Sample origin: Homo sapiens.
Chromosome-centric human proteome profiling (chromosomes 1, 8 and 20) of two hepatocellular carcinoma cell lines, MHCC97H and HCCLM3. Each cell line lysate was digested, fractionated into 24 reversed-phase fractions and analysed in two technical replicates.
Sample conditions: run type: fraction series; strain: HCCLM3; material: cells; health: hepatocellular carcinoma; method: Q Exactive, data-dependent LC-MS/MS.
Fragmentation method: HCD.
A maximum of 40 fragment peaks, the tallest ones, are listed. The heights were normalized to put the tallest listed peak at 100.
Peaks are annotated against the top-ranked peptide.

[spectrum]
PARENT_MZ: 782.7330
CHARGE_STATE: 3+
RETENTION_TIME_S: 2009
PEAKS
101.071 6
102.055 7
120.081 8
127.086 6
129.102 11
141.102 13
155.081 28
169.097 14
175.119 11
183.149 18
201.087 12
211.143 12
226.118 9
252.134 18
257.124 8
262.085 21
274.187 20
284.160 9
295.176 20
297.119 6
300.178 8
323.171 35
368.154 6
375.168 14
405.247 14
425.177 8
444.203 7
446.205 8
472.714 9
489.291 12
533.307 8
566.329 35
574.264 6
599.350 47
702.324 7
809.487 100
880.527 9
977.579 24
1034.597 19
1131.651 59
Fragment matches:
| m/z | ion |
|---|---|
| 809.49 | y7 |
| 1131.65 | y11 |
| 599.35 | y5 |
| 566.33 | y11(2+) |
| 323.17 | int(PGPA) |
| 155.08 | int(PG) |
| 977.58 | y9 |
| 262.09 | b2 |
| 274.19 | y2 |
| 1034.60 | y10 |
| 183.15 | int(PI-28) |
| 252.13 | int(PGP) |
| 405.25 | y7(2+) |
| 375.17 | b3 |
| 169.10 | int(PA) |
| 141.10 | int(PA-28) |
| 211.14 | int(PI) |
| 489.29 | y9(2+) |
| 201.09 | int(AE) |
| 175.12 | y1 |
| 880.53 | y8 |
| 226.12 | int(GPA) |
| 300.18 | y5(2+) |
| 257.12 | int(QQ) |
| 446.21 | b4 |
| 533.31 | int(PGPAPI) |
| 102.06 | imm. E |
| 702.32 | b6 |
| 101.07 | imm. Q |
| 574.26 | b5 |
| 127.09 | int(PG-28) |
Call: TC(+57.02)IAQQQGGAAEPGPAPIPVEVR, probability 0.99
Modifications: carbamidomethylation on C2
Explained intensity: 88%
Bond coverage: 13 of 22
Measured neutral mass: 2345.177 Da